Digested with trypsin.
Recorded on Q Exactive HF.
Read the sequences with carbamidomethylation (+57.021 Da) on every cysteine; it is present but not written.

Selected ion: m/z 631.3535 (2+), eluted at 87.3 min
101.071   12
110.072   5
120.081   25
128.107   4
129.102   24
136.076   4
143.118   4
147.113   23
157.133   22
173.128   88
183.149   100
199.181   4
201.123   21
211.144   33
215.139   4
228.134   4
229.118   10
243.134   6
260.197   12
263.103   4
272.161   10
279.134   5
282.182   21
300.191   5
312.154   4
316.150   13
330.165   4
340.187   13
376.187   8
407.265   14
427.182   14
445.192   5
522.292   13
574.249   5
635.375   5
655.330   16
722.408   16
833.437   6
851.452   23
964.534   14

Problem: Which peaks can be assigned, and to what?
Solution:
F immonium: 120.081
y1-H2O: 129.102
y1: 147.113
a2: 173.128
int PI-CO: 183.149
b2: 201.123
int PI: 211.144
int IE-CO: 215.139
int LD: 229.118
int IE: 243.134
y2: 260.197
int DF: 263.103
int IES-H2O: 312.154
int SLD: 316.150
int IES: 330.165
int PIE: 340.187
int LDF: 376.187
y3: 407.265
int ESLD: 445.192
y4: 522.292
y5: 635.375
int PIESLD: 655.330
y6: 722.408
y7-H2O: 833.437
y7: 851.452
y8: 964.534

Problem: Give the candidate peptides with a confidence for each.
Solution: TVPIESLDFLK, near certain, 99%

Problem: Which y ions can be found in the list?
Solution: y1, y2, y3, y4, y5, y6, y7 and y8.

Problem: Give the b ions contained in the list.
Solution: b2.